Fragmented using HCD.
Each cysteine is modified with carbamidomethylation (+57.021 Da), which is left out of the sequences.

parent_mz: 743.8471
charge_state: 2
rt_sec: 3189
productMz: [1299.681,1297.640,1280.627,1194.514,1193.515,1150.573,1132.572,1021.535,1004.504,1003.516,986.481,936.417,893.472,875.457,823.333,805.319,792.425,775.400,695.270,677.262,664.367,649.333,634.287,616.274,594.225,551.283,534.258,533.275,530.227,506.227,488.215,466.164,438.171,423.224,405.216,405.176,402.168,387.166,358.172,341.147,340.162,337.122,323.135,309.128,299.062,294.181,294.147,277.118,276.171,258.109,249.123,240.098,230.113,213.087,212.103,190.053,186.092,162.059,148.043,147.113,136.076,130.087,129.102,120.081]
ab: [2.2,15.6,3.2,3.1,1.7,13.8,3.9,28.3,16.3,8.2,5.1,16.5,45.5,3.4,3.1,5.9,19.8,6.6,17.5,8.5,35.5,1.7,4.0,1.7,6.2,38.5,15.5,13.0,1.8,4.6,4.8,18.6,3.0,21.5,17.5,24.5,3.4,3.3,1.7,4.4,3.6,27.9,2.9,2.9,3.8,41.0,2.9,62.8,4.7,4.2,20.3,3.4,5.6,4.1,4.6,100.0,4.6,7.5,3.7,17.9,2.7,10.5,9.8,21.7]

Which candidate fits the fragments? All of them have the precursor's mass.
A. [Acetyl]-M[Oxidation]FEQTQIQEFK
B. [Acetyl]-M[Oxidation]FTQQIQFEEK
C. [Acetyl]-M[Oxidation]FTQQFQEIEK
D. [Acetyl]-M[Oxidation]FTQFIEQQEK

A.

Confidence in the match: 0.99
Assignments: 190.05 [b1]; 277.12 [internal-FE]; 893.47 [y7]; 294.18 [y2]; 551.28 [y4]; 664.37 [y5]; 1021.54 [y8]; 337.12 [b2]; 405.18 [internal-FEQ]; 120.08 [Imm-F]; 423.22 [y3]; 249.12 [internal-FE-CO]; 792.43 [y6]; 466.16 [b3]; 147.11 [y1]; 405.22 [y3-H2O]; 695.27 [b5]; 936.42 [b7]; 1004.50 [y8-NH3]; 1297.64 [y10]; 534.26 [y4-NH3]; 1150.57 [y9]; 533.28 [y4-H2O]; 130.09 [y1-NH3]; 129.10 [y1-H2O]; 677.26 [b5-H2O]; 1003.52 [y8-H2O]; 162.06 [a1]; 775.40 [y6-NH3]; 594.23 [b4]; 805.32 [b6-H2O]; 230.11 [internal-QT]; 276.17 [y2-H2O]; 506.23 [internal-FEQT]; 212.10 [internal-QT-H2O]; 258.11 [internal-EQ]; 1132.57 [y9-H2O]; 340.16 [internal-QTQ-H2O]; 402.17 [b3-CH4SO]; 875.46 [y7-H2O]; 240.10 [internal-EQ-H2O]; 387.17 [internal-FEQ-H2O]; 1280.63 [y10-NH3]; 823.33 [b6]; 438.17 [a3]; 309.13 [a2]; 530.23 [b4-CH4SO]; 1193.52 [b9]; 358.17 [internal-QTQ]